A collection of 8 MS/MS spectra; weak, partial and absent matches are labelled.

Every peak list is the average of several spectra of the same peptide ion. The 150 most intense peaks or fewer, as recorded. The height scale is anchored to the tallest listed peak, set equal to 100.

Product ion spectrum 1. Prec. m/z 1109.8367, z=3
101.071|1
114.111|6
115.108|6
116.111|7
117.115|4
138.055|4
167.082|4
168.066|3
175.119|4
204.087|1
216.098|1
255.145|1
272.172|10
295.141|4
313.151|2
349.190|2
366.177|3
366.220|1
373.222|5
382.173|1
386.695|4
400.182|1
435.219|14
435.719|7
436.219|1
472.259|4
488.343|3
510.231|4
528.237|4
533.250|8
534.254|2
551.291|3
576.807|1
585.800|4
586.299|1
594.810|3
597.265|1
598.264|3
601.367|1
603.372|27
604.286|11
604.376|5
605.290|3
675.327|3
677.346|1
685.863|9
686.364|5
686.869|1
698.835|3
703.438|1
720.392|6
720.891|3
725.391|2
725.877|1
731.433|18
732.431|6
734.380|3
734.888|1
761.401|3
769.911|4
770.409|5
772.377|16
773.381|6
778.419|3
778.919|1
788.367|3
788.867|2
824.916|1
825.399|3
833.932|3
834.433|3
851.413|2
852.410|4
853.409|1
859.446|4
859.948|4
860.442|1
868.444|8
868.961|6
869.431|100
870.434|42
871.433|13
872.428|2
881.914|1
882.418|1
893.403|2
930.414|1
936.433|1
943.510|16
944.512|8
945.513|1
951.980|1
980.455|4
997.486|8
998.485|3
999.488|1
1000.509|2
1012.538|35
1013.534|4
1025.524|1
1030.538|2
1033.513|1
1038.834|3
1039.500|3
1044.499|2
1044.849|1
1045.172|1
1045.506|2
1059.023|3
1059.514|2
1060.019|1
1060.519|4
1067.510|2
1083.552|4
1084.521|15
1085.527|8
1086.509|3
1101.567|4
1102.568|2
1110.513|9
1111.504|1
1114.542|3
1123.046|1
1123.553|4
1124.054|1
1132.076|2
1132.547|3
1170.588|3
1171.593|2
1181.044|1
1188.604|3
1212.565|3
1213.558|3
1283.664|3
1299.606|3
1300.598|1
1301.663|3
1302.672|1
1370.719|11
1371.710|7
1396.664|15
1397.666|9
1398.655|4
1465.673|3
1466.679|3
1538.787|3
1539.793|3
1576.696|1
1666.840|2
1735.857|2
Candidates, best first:
1. (itraq4)-AK(itraq4)DQPDGTSLS(ph)PAQS(ph)PSQSQPPAAC(cam)TPR (almost certain, 98%)
Protein: Myosin phosphatase Rho-interacting protein (Mprip, P97434)
Peak identities: y1 = 175.119, y2 = 272.172, y3 = 373.222, y4 = 533.250, y5 = 604.286, y6 = 675.327, y7 = 772.377, y7²⁺ = 386.695, y8 = 869.431, y8²⁺ = 435.219, y9 = 997.486, y10 = 1084.521, y11 = 1212.565, y12 = 1299.606, y13 = 1396.664, y13²⁺ = 698.835, y17²⁺ = 930.414, b2 = 488.343, b3 = 603.372, b4 = 731.433, b4²⁺ = 366.220, b6 = 943.510, b6²⁺ = 472.259, b8 = 1101.567, b8²⁺ = 551.291, b9 = 1188.604, b9²⁺ = 594.810, y2-NH3 = 255.145, y8-H2O = 851.413, y8-NH3 = 852.410, y9-NH3 = 980.455, y10-NH3 = 1067.510, y14-H3PO4 = 1465.673, b8-H2O = 1083.552, b9-H2O = 1170.588, b9-H2O²⁺ = 585.800, b10-H2O = 1283.664, b11-H3PO4 = 1370.719, b11-H3PO4²⁺ = 685.863, b12-H3PO4²⁺ = 734.380, b13-H3PO4 = 1538.787, b13-H3PO4²⁺ = 769.911, b14-H3PO4 = 1666.840, b14-H3PO4²⁺ = 833.932, b20-H3PO4²⁺ = 1181.044, a4 = 703.438, int(SQ) = 216.098, int(PSQ-H2O) = 295.141, int(PSQ) = 313.151, int(PSQS) = 400.182, int(PSQSQ) = 528.237, int(PPAAC(cam)T) = 598.264, immonium Q = 101.071, tag reporter = 114.111, tag reporter = 115.108, tag reporter = 116.111, tag reporter = 117.115, y8²⁺+i = 435.719, y8²⁺+2i = 436.219, y4+i = 534.254, b9-H2O²⁺+i = 586.299, b3+i = 604.376, y5+i = 605.290, b11-H3PO4²⁺+i = 686.364, b11-H3PO4²⁺+2i = 686.869, b4+i = 732.431, b12-H3PO4²⁺+i = 734.888, b13-H3PO4²⁺+i = 770.409, y7+i = 773.381, b14-H3PO4²⁺+i = 834.433, y8-NH3+i = 853.409, y8+i = 870.434, y8+2i = 871.433, y8+3i = 872.428, b6+i = 944.512, b6+2i = 945.513, y9+i = 998.485, y9+2i = 999.488, y10+i = 1085.527, b8+i = 1102.568, b9-H2O+i = 1171.593, y11+i = 1213.558, y12+i = 1300.598, b11-H3PO4+i = 1371.710, y13+i = 1397.666, y13+2i = 1398.655, y14-H3PO4+i = 1466.679, b13-H3PO4+i = 1539.793

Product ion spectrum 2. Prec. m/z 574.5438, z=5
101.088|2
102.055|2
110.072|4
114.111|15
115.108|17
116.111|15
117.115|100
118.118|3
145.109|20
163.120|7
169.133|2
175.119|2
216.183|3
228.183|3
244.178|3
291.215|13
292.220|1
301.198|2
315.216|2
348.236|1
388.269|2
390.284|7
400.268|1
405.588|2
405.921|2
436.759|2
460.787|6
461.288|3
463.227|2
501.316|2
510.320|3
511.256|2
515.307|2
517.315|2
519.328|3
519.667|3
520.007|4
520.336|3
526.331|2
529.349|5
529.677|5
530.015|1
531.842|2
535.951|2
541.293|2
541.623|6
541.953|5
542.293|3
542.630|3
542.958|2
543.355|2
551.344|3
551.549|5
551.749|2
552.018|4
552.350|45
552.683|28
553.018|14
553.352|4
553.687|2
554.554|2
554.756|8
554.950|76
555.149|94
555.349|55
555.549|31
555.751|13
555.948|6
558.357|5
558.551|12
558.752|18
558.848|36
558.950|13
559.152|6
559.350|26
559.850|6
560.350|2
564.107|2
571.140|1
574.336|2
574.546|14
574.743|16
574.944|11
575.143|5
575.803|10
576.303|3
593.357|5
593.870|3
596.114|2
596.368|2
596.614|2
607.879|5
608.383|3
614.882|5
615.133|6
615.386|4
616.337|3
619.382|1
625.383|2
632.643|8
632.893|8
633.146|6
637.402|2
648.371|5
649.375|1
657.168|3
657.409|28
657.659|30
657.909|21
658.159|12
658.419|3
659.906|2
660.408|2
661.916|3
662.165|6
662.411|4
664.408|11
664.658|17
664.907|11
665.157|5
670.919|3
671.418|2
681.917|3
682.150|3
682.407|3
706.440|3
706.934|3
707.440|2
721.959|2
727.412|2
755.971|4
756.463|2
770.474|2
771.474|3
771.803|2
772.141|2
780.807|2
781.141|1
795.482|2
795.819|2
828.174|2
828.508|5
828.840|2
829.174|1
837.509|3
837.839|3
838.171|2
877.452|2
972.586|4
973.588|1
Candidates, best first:
1. (itraq4)-VAPK(itraq4)K(itraq4)EEVK(itraq4)S(ph)PVK(itraq4)EEVK(itraq4) (almost certain, 99%)
Protein: Neurofilament heavy polypeptide (Nefh, P19246)
Peak identities: y1 = 291.215, y2 = 390.284, y3 = 519.328, y4 = 648.371, y5²⁺ = 460.787, y6²⁺ = 510.320, y7²⁺ = 558.848, b1 = 244.178, b2 = 315.216, b6²⁺ = 543.355, b7²⁺ = 607.879, b7³⁺ = 405.588, b8²⁺ = 657.409, y3-H2O = 501.316, y8-H3PO4²⁺ = 593.357, a1 = 216.183, prec-H3PO4⁵⁺ = 554.950, prec-NH3⁵⁺ = 571.140, prec⁵⁺ = 574.546, int(PVK(itraq4)EE) = 727.412, immonium E = 102.055, intact tag = 145.109, tag reporter = 114.111, tag reporter = 115.108, tag reporter = 116.111, tag reporter = 117.115, tag reporter+i = 118.118, y1+i = 292.220, b7³⁺+i = 405.921, y5²⁺+i = 461.288, prec-H3PO4⁵⁺+i = 555.149, prec-H3PO4⁵⁺+2i = 555.349, prec-H3PO4⁵⁺+3i = 555.549, y7²⁺+i = 559.350, y7²⁺+2i = 559.850, y7²⁺+3i = 560.350, prec⁵⁺+i = 574.743, prec⁵⁺+2i = 574.944, prec⁵⁺+3i = 575.143, b7²⁺+i = 608.383, y4+i = 649.375, b8²⁺+i = 657.909, b8²⁺+2i = 658.419

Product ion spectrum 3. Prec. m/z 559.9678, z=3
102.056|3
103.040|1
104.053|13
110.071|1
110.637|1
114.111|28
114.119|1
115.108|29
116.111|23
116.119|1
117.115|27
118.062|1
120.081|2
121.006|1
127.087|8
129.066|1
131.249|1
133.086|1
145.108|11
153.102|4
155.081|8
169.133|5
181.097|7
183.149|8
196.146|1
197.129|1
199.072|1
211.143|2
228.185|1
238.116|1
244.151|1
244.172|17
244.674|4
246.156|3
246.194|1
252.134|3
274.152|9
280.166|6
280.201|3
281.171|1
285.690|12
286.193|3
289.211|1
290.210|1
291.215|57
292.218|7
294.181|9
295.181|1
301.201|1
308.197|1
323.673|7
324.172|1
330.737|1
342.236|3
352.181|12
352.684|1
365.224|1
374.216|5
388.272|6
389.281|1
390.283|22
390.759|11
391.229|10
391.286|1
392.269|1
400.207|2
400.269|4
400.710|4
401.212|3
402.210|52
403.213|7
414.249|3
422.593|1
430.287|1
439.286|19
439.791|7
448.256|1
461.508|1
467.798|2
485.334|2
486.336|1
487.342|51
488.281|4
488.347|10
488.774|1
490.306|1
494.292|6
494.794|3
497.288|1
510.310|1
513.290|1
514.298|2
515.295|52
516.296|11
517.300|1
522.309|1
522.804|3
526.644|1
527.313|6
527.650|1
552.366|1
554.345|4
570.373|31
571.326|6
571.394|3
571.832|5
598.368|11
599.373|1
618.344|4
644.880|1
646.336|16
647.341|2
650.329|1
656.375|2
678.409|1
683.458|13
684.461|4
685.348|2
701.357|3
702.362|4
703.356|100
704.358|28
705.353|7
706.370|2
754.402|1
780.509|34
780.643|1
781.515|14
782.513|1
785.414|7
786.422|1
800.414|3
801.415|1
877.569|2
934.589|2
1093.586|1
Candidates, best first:
1. (itraq4)-EQIMGPPIT(ph)PVK(itraq4) (almost certain, 99%)
Protein: Deoxynucleoside triphosphate triphosphohydrolase SAMHD1 (Samhd1, Q60710)
Peak identities: y1 = 291.215, y2 = 390.283, y3²⁺ = 244.172, b1 = 274.152, b2 = 402.210, b3 = 515.295, b4 = 646.336, b5 = 703.356, b6 = 800.414, y4-H3PO4 = 570.373, y4-H3PO4²⁺ = 285.690, y5-H3PO4 = 683.458, y5-H3PO4²⁺ = 342.236, y6-H3PO4 = 780.509, y6-H3PO4²⁺ = 390.759, y7-H3PO4 = 877.569, y7-H3PO4²⁺ = 439.286, y8-H3PO4 = 934.589, y8-H3PO4²⁺ = 467.798, b3-H2O = 497.288, b5-H2O = 685.348, b9-H3PO4 = 1093.586, a1 = 246.156, a2 = 374.216, a4 = 618.344, prec-H3PO4³⁺ = 527.313, int(GP-CO) = 127.087, int(GP) = 155.081, int(PV-CO) = 169.133, int(PI-CO) = 183.149, int(PV) = 197.129, int(PI) = 211.143, int(GPP) = 252.134, int(PPI) = 308.197, int(GPPI) = 365.224, immonium E = 102.056, immonium M = 104.053, intact tag = 145.108, tag reporter = 114.111, tag reporter = 114.119, tag reporter = 115.108, tag reporter = 116.111, tag reporter = 116.119, tag reporter = 117.115, y3²⁺+i = 244.674, y4-H3PO4²⁺+i = 286.193, y1+i = 292.218, y2+i = 391.286, b2+i = 403.213, y7-H3PO4²⁺+i = 439.791, b3+i = 516.296, b3+2i = 517.300, prec-H3PO4³⁺+i = 527.650, b4+i = 647.341, y5-H3PO4+i = 684.461, b5+i = 704.358, b5+2i = 705.353, y6-H3PO4+i = 781.515, y6-H3PO4+2i = 782.513, b6+i = 801.415

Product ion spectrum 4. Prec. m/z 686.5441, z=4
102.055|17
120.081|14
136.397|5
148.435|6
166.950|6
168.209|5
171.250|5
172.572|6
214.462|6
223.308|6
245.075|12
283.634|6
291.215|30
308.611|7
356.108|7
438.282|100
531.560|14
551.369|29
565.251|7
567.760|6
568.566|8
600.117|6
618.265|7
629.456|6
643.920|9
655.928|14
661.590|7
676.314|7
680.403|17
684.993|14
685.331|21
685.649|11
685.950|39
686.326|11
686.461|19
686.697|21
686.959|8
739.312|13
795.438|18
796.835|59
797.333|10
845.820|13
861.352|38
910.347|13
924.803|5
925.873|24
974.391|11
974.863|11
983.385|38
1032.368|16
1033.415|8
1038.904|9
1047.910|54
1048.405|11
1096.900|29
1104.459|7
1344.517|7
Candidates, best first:
1. (itraq4)-HNQDS(ph)QHC(cam)SLSGDEEDELFK(itraq4) (more likely than not, 75%)
2. (itraq4)-HNQDSQHC(cam)SLS(ph)GDEEDELFK(itraq4) (less likely, 10%)
3. something else (less likely, 15%)
The doubt is over which residue is modified.
Protein: FK506-binding protein 15 (Fkbp15, Q6P9Q6)
Peak identities for the first candidate: y1 = 291.215, y2 = 438.282, y3 = 551.369, y4 = 680.403, y5 = 795.438, b13²⁺ = 845.820, b14²⁺ = 910.347, b15²⁺ = 974.863, b16²⁺ = 1032.368, b17²⁺ = 1096.900, b12-H3PO4²⁺ = 739.312, b13-H3PO4²⁺ = 796.835, b14-H3PO4²⁺ = 861.352, b15-H3PO4²⁺ = 925.873, b16-H3PO4²⁺ = 983.385, b17-H3PO4²⁺ = 1047.910, b18-H3PO4²⁺ = 1104.459, int(DE) = 245.075, immonium E = 102.055, immonium F = 120.081, b13-H3PO4²⁺+i = 797.333, b17-H3PO4²⁺+i = 1048.405

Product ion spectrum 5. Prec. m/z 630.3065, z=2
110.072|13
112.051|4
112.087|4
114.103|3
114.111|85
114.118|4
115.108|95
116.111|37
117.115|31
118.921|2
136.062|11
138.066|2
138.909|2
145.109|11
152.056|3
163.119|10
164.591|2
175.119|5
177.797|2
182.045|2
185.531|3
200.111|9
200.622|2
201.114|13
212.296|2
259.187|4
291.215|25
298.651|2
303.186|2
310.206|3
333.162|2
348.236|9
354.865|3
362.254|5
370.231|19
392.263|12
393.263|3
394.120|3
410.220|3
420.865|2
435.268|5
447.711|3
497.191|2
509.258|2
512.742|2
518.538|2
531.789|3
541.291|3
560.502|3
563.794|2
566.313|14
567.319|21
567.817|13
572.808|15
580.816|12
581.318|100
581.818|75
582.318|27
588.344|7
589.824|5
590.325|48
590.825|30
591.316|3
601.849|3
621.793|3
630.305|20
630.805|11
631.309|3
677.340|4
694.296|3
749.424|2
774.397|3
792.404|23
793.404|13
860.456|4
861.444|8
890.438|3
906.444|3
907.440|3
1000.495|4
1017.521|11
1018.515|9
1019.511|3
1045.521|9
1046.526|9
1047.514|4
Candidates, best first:
1. (itraq4)-RS(ph)PEMSGK(itraq4) (almost certain, 99%)
Peak identities: y1 = 291.215, y2 = 348.236, y3 = 435.268, y4 = 566.313, y6 = 792.404, y5-H2O = 677.340, y6-H2O = 774.397, b2-H3PO4 = 370.231, prec-H3PO4²⁺ = 581.318, prec-NH3²⁺ = 621.793, prec²⁺ = 630.305, immonium R-NH3 = 112.087, intact tag = 145.109, tag reporter = 114.103, tag reporter = 114.111, tag reporter = 114.118, tag reporter = 115.108, tag reporter = 116.111, tag reporter = 117.115, prec-H3PO4²⁺+i = 581.818, prec-H3PO4²⁺+2i = 582.318, prec²⁺+i = 630.805, prec²⁺+2i = 631.309, y6+i = 793.404

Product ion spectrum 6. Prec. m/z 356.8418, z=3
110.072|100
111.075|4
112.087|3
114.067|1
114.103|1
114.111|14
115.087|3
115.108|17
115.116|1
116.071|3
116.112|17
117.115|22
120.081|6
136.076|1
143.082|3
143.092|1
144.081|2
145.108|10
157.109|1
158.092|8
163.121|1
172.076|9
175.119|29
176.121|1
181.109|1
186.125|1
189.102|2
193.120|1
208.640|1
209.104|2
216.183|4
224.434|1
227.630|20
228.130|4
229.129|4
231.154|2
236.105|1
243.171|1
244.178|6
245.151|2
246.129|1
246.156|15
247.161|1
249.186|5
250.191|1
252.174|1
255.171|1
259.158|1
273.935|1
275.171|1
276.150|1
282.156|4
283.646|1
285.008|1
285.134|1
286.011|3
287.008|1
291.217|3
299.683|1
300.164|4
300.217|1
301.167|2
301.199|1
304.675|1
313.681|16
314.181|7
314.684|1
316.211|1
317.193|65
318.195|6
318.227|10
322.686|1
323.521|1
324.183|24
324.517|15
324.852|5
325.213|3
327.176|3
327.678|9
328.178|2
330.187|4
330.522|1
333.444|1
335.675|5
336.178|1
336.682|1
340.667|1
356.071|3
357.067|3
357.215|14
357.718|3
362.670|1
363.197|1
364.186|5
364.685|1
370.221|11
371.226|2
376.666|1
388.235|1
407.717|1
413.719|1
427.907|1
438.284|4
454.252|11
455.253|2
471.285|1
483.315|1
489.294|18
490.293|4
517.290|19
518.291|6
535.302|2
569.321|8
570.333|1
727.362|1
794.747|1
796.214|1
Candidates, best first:
1. (itraq4)-VGS(ph)FHAAR (almost certain, 99%)
Protein: Vitamin K-dependent protein S (Pros1, Q08761)
Peak identities: y1 = 175.119, y2 = 246.156, y3 = 317.193, y4 = 454.252, y4²⁺ = 227.630, b1 = 244.178, b2 = 301.199, b5²⁺ = 376.666, y1-H2O = 157.109, y1-NH3 = 158.092, y2-NH3 = 229.129, y3-NH3 = 300.164, y6-H3PO4²⁺ = 335.675, y7-H3PO4 = 727.362, y7-H3PO4²⁺ = 364.186, b3-H3PO4 = 370.221, b4-H3PO4 = 517.290, b5-H3PO4²⁺ = 327.678, b6-H3PO4²⁺ = 363.197, a1 = 216.183, prec-H3PO4³⁺ = 324.183, int(AA-CO) = 115.087, int(AA) = 143.082, int(HA-CO) = 181.109, int(HA) = 209.104, int(FH) = 285.134, immonium H = 110.072, immonium R-NH3 = 112.087, immonium F = 120.081, intact tag = 145.108, tag reporter = 114.103, tag reporter = 114.111, tag reporter = 115.108, tag reporter = 115.116, tag reporter = 116.112, tag reporter = 117.115, immonium H+i = 111.075, y1+i = 176.121, y4²⁺+i = 228.130, y2+i = 247.161, y3+i = 318.195, prec-H3PO4³⁺+i = 324.517, prec-H3PO4³⁺+2i = 324.852, b5-H3PO4²⁺+i = 328.178, y6-H3PO4²⁺+i = 336.178, y6-H3PO4²⁺+2i = 336.682, y7-H3PO4²⁺+i = 364.685, b3-H3PO4+i = 371.226, y4+i = 455.253, b4-H3PO4+i = 518.291

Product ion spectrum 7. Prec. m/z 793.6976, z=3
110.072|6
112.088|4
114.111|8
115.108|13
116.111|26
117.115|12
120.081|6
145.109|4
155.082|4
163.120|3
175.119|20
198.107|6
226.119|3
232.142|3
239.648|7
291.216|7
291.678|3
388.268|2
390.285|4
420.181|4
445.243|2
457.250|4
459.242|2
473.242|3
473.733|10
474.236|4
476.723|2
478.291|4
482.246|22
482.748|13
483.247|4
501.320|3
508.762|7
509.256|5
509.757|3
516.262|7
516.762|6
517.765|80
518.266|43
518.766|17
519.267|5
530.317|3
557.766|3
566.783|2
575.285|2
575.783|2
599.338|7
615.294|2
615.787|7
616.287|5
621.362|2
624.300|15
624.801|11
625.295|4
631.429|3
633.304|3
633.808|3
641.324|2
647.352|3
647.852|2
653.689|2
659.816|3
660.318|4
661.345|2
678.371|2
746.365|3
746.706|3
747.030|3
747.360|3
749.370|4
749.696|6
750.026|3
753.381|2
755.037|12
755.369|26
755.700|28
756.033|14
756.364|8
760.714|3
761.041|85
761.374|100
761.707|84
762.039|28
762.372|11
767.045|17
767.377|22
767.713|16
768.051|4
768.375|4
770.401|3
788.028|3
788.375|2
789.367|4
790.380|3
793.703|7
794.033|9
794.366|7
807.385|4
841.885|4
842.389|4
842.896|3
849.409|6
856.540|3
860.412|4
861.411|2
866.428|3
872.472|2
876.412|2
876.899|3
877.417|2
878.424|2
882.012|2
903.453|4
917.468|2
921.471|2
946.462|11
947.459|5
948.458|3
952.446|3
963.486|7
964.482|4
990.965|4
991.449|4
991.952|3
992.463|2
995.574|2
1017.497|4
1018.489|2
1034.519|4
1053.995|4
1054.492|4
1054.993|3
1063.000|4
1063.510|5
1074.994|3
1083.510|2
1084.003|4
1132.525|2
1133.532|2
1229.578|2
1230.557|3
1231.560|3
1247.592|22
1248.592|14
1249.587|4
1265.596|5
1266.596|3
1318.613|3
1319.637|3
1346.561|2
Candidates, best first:
1. (itraq4)-RTQS(ph)GNFNTDAPGMAEFRR (almost certain, 98%)
Protein: Liprin-beta-2 (Ppfibp2, O35711)
Peak identities: y1 = 175.119, y3 = 478.291, y3²⁺ = 239.648, y5 = 678.371, y7 = 866.428, y8 = 963.486, y8²⁺ = 482.246, y9 = 1034.519, y9²⁺ = 517.765, y10²⁺ = 575.285, y15²⁺ = 841.885, b3 = 530.317, b9 = 1230.557, y5-NH3 = 661.345, y7-NH3 = 849.409, y8-NH3 = 946.462, y8-H2O²⁺ = 473.242, y8-NH3²⁺ = 473.733, y9-NH3 = 1017.497, y9-H2O²⁺ = 508.762, y9-NH3²⁺ = 509.256, y16-H3PO4²⁺ = 876.412, y18-H3PO4²⁺ = 990.965, b4-H3PO4 = 599.338, b6-H3PO4 = 770.401, b7-H3PO4 = 917.468, b7-H3PO4²⁺ = 459.242, b8-H3PO4²⁺ = 516.262, b9-H3PO4²⁺ = 566.783, b10-H3PO4 = 1247.592, b10-H3PO4²⁺ = 624.300, b11-H3PO4 = 1318.613, b11-H3PO4²⁺ = 659.816, b18-H3PO4²⁺ = 1053.995, prec-H3PO4³⁺ = 761.041, prec-NH3³⁺ = 788.028, prec³⁺ = 793.703, int(PG) = 155.082, int(APG) = 226.119, immonium R-NH3 = 112.088, immonium F = 120.081, intact tag = 145.109, tag reporter = 114.111, tag reporter = 115.108, tag reporter = 116.111, tag reporter = 117.115, y8-NH3²⁺+i = 474.236, y8²⁺+i = 482.748, y8²⁺+2i = 483.247, y9-NH3²⁺+i = 509.757, b8-H3PO4²⁺+i = 516.762, y9²⁺+i = 518.266, y9²⁺+2i = 518.766, y9²⁺+3i = 519.267, y10²⁺+i = 575.783, b10-H3PO4²⁺+i = 624.801, b10-H3PO4²⁺+2i = 625.295, b11-H3PO4²⁺+i = 660.318, prec-H3PO4³⁺+i = 761.374, prec-H3PO4³⁺+2i = 761.707, prec-H3PO4³⁺+3i = 762.039, prec-NH3³⁺+i = 788.375, prec³⁺+i = 794.033, prec³⁺+2i = 794.366, y15²⁺+i = 842.389, y15²⁺+2i = 842.896, y16-H3PO4²⁺+i = 876.899, y8-NH3+i = 947.459, y8-NH3+2i = 948.458, y8+i = 964.482, y9-NH3+i = 1018.489, b18-H3PO4²⁺+i = 1054.492, b18-H3PO4²⁺+2i = 1054.993, b9+i = 1231.560, b10-H3PO4+i = 1248.592, b10-H3PO4+2i = 1249.587, b11-H3PO4+i = 1319.637

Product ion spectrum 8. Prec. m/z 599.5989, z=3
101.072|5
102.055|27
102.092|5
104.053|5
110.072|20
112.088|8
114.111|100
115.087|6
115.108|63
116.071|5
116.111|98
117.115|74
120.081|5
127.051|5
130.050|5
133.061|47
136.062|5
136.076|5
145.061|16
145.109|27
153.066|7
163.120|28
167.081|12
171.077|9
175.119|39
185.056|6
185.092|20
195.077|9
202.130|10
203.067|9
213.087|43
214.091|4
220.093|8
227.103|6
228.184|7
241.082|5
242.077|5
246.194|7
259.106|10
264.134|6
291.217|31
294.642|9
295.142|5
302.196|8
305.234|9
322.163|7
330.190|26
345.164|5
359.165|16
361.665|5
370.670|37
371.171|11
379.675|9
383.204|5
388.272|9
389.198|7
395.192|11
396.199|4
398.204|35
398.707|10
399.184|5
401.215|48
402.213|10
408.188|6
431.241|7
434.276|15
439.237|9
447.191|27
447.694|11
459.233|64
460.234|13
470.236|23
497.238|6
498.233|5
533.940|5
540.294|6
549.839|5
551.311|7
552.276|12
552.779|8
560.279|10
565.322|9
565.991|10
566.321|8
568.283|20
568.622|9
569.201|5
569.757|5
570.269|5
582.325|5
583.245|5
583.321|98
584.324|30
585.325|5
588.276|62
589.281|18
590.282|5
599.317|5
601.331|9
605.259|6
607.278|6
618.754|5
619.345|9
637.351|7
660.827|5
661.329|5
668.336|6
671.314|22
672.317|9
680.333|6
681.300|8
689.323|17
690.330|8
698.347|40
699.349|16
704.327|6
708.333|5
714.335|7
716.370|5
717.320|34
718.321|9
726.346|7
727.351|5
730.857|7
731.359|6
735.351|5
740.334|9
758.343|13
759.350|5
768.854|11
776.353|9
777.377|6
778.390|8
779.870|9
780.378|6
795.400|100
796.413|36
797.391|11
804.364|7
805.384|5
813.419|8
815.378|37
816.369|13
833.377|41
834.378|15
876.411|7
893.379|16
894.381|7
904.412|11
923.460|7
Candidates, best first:
1. (itraq4)-GQEETSGAPDLS(ph)PER (almost certain, 99%)
Protein: Apolipoprotein B receptor (Apobr, Q8VBT6)
Peak identities: y1 = 175.119, y3 = 401.215, y5 = 681.300, y7 = 893.379, y7²⁺ = 447.191, y11²⁺ = 605.259, b1 = 202.130, b2 = 330.190, b3 = 459.233, b4 = 588.276, b5 = 689.323, b6 = 776.353, b7 = 833.377, b8 = 904.412, y3-H2O = 383.204, y4-H3PO4 = 470.236, y5-H3PO4 = 583.321, y6-H3PO4 = 698.347, y7-H3PO4 = 795.400, y7-H3PO4²⁺ = 398.204, y9-H3PO4 = 923.460, b4-H2O = 570.269, b5-H2O = 671.314, b6-H2O = 758.343, a2 = 302.196, a3 = 431.241, a4 = 560.279, a5 = 661.329, a7 = 805.384, a8 = 876.411, int(SG-H2O) = 127.051, int(SG) = 145.061, int(PD-CO) = 185.092, int(PD) = 213.087, int(PE) = 227.103, immonium Q = 101.072, immonium E = 102.055, immonium R-NH3 = 112.088, intact tag = 145.109, tag reporter = 114.111, tag reporter = 115.108, tag reporter = 116.111, tag reporter = 117.115, int(PD)+i = 214.091, y7-H3PO4²⁺+i = 398.707, y3+i = 402.213, y7²⁺+i = 447.694, b3+i = 460.234, y5-H3PO4+i = 584.324, y5-H3PO4+2i = 585.325, b4+i = 589.281, b4+2i = 590.282, b5-H2O+i = 672.317, b5+i = 690.330, y6-H3PO4+i = 699.349, b6-H2O+i = 759.350, y7-H3PO4+i = 796.413, b7+i = 834.378, y7+i = 894.381

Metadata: Sample organism: Mus musculus. Ion dissociation was performed by HCD.